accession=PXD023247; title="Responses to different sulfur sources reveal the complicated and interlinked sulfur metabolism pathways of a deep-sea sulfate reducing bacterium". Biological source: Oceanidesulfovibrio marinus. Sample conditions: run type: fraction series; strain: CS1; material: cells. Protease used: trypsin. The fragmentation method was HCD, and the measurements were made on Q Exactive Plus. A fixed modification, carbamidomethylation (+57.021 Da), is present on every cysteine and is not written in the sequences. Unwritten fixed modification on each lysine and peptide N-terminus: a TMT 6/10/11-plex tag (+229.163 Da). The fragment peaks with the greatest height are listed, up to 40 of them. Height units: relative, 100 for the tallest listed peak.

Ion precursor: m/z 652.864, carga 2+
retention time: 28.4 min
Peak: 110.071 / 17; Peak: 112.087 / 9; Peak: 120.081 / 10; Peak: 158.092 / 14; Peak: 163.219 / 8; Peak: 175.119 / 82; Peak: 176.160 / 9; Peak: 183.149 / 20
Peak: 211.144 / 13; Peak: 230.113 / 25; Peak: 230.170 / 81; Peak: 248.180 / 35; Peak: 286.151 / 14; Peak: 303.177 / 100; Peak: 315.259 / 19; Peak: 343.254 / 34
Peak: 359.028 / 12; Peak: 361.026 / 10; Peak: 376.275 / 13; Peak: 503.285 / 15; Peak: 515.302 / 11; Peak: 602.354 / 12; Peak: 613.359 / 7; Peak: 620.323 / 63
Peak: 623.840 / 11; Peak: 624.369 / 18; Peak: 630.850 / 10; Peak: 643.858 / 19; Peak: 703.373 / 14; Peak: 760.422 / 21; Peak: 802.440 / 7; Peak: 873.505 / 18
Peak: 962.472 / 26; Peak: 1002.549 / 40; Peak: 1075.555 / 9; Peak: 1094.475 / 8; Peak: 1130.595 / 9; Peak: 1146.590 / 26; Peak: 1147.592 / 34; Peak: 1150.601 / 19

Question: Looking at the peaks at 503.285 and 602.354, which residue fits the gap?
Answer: The gap is 99.069, which matches valine (V), residue mass 99.068.

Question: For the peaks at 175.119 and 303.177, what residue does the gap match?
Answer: The two peaks differ by 128.058; this matches glutamine (Q), residue mass 128.059.

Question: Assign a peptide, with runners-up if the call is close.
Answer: LCVGTIEQR - 99%

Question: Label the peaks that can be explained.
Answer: 112.09 is Imm-R-NH3, 158.09 is y1-NH3, 175.12 is y1, 230.17 is tag ion, 286.15 is y2-NH3, 303.18 is y2, 315.26 is a1, 343.25 is b1, 503.29 is b2, 602.35 is b3, 643.86 is p-H2O 2+, 703.37 is y6, 760.42 is b5, 802.44 is y7, 873.51 is b6, 962.47 is y8, 1002.55 is b7

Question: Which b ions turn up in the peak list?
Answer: b1, b2, b3, b5, b6 and b7.

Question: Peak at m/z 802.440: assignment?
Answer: The peak at m/z 802.440 is assigned to y7, which represents the last 7 residues (VGTIEQR), charge 1+.

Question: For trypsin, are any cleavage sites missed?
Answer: Count: 0.

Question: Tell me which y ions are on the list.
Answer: y1, y2, y6, y7 and y8.